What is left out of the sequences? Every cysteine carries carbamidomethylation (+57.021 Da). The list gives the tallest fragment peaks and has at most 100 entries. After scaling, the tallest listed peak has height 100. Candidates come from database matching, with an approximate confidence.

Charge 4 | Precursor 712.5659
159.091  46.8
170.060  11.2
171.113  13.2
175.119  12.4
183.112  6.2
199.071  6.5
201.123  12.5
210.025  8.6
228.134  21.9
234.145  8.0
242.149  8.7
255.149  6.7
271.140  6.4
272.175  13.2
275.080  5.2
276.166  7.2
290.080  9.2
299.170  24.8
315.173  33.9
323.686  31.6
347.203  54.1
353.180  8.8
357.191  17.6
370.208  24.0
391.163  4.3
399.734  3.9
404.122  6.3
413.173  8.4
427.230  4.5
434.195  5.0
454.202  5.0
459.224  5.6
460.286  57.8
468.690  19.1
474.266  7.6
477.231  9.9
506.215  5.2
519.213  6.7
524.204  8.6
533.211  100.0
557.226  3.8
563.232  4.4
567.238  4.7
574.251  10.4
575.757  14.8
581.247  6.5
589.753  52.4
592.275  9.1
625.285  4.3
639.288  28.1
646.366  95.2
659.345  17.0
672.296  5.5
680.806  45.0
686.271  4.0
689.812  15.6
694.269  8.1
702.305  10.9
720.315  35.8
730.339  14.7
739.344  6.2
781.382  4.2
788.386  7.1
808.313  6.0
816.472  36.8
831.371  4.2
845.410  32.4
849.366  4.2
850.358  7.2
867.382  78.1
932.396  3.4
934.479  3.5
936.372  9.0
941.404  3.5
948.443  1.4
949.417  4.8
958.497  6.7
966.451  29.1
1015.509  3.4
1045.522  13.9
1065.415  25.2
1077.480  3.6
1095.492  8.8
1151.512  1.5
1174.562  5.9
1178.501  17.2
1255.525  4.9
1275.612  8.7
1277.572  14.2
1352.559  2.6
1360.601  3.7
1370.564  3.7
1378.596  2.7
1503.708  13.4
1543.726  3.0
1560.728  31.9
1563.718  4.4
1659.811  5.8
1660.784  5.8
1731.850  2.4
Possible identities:
#1 GSHSHGMGGQEIVTVNCEVFENENSK at M+1	65%
#2 GSHSHGMGGQEIVTVN[+0.9840]CEVFENENSK	25%
Protein match: Fetuin B (fetub, A0A1S3KK24)
Position in protein: 236-261
Taxon: Salmo salar
What each peak is for the leading candidate: y2 = 234.145, y4 = 477.231, y6 = 720.315, y7 = 867.382, y7 2+ = 434.195, y8 = 966.451, y9 = 1095.492, y10 = 1255.525, b5 = 506.215, b6 = 563.232, b7 = 694.269, b9 = 808.313, b10 = 936.372, b10 2+ = 468.690, b11 = 1065.415, b11 2+ = 533.211, b12 = 1178.501, b12 2+ = 589.753, b13 = 1277.572, b13 2+ = 639.288, b14 2+ = 689.812, b15 2+ = 739.344, y4-H2O = 459.224, y5-NH3 = 574.251, y6-H2O = 702.305, y7-H2O = 849.366, y7-NH3 = 850.358, y8-H2O = 948.443, y8-NH3 = 949.417, y9-H2O = 1077.480, b11-H2O 2+ = 524.204, b14-H2O = 1360.601, b14-H2O 2+ = 680.806, b15-H2O 2+ = 730.339, b18-NH3 2+ = 932.396, internal VT-H2O = 183.112, internal VT = 201.123, internal NC = 275.080, internal CE = 290.080, internal FEN = 391.163, internal NCE = 404.122

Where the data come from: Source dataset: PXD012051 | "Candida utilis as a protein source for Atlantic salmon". Sample from Salmo salar. The sample: material: blood plasma. The peptides come from proteins digested with trypsin. The measurements were made on Q Exactive.